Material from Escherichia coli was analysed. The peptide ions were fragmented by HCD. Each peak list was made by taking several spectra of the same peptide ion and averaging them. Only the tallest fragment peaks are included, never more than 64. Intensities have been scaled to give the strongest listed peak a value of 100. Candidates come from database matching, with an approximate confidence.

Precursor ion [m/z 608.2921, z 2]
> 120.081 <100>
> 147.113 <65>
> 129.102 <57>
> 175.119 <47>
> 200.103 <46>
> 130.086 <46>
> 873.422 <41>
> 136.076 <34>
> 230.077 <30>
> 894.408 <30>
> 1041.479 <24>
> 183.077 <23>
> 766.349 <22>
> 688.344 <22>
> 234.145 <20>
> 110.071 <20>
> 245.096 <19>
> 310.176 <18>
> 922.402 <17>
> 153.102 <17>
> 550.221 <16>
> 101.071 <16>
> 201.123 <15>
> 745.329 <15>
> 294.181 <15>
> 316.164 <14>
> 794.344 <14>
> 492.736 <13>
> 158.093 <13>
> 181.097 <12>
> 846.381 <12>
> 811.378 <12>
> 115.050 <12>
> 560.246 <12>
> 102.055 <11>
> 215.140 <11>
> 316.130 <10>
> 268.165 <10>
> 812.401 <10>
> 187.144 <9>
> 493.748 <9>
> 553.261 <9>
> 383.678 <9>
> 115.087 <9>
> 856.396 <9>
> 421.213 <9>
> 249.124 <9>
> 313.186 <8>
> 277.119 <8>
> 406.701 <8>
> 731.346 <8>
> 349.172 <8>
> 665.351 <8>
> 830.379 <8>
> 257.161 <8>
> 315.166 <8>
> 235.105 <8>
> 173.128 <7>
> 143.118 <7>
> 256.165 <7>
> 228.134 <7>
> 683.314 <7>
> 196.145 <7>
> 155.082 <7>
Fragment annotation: 316.164: y2 +FK-(na), 688.344: y5 +PFQ, 873.422: y7 +GQ, 115.050: b2 +GG, 230.077: b3 +D, 856.396: y7-17, 101.071: Imm-Q, 120.081: Imm-F
Proposed peptides: {"GGDLGQPFQFK and a sodium ion in place of a proton (+21.982 Da), position not fixed by the fragments": "99%"}
Protein's organism: Escherichia coli